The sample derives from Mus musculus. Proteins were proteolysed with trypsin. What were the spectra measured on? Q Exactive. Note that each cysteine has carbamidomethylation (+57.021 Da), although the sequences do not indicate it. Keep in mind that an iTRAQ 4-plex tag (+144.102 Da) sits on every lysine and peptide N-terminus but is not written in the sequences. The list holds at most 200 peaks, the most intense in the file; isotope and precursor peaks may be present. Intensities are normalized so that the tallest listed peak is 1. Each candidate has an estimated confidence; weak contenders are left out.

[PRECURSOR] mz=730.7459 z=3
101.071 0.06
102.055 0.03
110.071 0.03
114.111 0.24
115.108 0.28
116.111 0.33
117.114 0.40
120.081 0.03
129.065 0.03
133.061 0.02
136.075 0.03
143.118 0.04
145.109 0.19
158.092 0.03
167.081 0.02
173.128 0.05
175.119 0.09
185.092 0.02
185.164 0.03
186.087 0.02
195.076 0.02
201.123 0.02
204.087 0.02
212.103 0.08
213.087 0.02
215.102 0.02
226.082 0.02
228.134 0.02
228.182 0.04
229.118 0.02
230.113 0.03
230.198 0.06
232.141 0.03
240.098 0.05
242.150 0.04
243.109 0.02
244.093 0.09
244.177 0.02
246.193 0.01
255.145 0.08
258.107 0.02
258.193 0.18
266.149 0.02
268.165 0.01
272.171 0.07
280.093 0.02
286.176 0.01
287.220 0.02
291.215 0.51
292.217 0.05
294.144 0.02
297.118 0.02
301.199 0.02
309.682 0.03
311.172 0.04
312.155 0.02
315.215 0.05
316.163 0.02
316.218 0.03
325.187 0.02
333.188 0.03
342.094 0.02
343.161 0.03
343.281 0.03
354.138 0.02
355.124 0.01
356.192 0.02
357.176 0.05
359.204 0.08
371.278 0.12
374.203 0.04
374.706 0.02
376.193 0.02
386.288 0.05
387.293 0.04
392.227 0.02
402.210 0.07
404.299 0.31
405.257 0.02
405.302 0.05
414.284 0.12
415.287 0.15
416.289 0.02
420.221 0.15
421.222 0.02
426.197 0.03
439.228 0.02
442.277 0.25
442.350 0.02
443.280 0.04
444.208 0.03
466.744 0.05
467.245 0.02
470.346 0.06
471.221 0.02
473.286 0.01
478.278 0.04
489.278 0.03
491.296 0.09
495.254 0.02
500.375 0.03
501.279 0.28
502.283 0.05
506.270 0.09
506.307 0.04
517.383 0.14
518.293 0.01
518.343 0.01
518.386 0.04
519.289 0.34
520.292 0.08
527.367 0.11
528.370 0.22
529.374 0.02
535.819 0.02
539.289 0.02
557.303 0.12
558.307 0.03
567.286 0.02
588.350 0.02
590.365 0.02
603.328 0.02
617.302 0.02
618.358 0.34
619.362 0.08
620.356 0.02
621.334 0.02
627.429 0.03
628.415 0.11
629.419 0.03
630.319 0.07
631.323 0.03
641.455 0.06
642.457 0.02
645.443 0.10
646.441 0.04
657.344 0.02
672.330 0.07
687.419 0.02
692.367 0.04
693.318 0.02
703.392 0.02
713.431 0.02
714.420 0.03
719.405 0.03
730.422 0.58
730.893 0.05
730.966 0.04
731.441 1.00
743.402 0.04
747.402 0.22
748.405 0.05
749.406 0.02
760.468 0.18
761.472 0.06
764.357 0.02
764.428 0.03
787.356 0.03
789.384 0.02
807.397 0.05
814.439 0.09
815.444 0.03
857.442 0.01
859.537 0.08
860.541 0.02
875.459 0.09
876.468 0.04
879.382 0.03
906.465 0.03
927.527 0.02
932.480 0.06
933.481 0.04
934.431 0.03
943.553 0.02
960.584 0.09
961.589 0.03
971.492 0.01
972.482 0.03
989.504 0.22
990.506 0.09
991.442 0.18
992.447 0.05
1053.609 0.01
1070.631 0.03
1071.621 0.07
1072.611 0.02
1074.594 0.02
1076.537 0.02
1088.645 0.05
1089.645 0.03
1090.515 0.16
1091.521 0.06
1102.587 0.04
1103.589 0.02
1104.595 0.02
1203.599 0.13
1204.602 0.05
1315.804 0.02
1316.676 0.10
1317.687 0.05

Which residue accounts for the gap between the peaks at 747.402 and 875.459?
The two peaks differ by 128.057; this matches glutamine (Q), residue mass 128.059.

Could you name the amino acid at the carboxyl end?
Lysine (K)

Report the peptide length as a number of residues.
A total of 18 residues.

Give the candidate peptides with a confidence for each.
STSVVEQGGIQTVDQLIK, high

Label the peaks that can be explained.
101.071 [Imm-Q], 102.055 [Imm-E], 114.111 [tag reporter], 115.108 [tag reporter], 116.111 [tag reporter], 117.114 [tag reporter], 145.109 [intact tag], 158.092 [internal QG-CO], 173.128 [internal TV-CO], 186.087 [internal QG], 201.123 [internal TV], 212.103 [internal QT-H2O], 215.102 [internal VD], 228.134 [internal GGI], 229.118 [internal VE], 230.113 [internal QT], 232.141 [b1], 240.098 [internal EQ-H2O], 242.150 [internal IQ], 243.109 [internal QGG], 244.093 [internal DQ], 258.107 [internal EQ], 268.165 [internal SVV-H2O], 286.176 [internal SVV], 291.215 [y1], 292.217 [y1 13C], 333.188 [b2], 343.161 [internal VDQ], 356.192 [internal QGGI], 357.176 [internal VEQ], 386.288 [y2-H2O], 392.227 [a3], 402.210 [b3-H2O], 404.299 [y2], 405.302 [y2 13C], 420.221 [b3], 421.222 [b3 13C], 444.208 [internal QTVD], 491.296 [a4], 501.279 [b4-H2O], 502.283 [b4-H2O 13C], 517.383 [y3], 518.386 [y3 13C], 519.289 [b4], 520.292 [b4 13C], 535.819 [y8-H2O++], 590.365 [a5], 618.358 [b5], 619.362 [b5 13C], 627.429 [y4-H2O], 628.415 [y4-NH3], 629.419 [y4-NH3 13C], 645.443 [y4], 646.441 [y4 13C], 719.405 [a6], 747.402 [b6], 748.405 [b6 13C], 749.406 [b6 13C2], 760.468 [y5], 761.472 [y5 13C], 857.442 [b7-H2O], 859.537 [y6], 860.541 [y6 13C], 875.459 [b7], 876.468 [b7 13C], 932.480 [b8], 933.481 [b8 13C], 943.553 [y7-NH3], 960.584 [y7], 961.589 [y7 13C], 971.492 [b9-H2O], 972.482 [b9-NH3], 989.504 [b9], 990.506 [b9 13C], 1070.631 [y8-H2O], 1071.621 [y8-NH3], 1074.594 [a10], 1088.645 [y8], 1089.645 [y8 13C], 1102.587 [b10], 1103.589 [b10 13C], 1104.595 [b10 13C2]

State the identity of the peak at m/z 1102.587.
The identity of the m/z 1102.587 peak is b10: the first 10 residues (STSVVEQGGI), charge 1+.

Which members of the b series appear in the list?
b1, b2, b3, b4, b5, b6, b7, b8, b9 and b10.

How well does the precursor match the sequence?
The calculated m/z equals 730.7455; accordingly, the error equals +0.5 ppm.

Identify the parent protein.
Programmed cell death 6-interacting protein (Pdcd6ip, Q9WU78), residues 421 to 438.